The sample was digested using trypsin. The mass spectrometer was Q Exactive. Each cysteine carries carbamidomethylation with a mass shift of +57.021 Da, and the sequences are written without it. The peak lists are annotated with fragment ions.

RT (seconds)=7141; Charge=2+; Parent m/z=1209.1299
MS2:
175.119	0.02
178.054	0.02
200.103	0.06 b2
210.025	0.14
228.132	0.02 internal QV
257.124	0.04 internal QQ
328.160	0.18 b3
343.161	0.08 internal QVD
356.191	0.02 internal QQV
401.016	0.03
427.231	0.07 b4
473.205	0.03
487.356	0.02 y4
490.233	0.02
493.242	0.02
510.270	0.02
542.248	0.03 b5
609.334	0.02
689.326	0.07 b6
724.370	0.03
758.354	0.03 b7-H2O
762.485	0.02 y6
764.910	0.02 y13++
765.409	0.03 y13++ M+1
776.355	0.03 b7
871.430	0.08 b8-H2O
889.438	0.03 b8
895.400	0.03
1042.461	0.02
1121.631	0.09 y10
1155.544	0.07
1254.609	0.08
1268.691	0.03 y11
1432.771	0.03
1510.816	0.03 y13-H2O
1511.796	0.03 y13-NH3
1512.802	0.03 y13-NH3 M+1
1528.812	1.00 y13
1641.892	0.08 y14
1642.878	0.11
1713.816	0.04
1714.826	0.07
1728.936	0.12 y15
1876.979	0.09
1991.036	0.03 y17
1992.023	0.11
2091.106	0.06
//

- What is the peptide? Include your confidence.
  #1 AQQVDFSIPYFSSGQQFIVKK, 0.99

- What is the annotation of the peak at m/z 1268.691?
  That's y11 at m/z 1268.691, in other words the last 11 residues (FSSGQQFIVKK), charge 1+.

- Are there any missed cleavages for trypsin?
  Yes, 1: after K20.

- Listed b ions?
  b2, b3, b4, b5, b6, b7 and b8.

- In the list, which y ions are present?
  y4, y6, y10, y11, y13, y14, y15 and y17.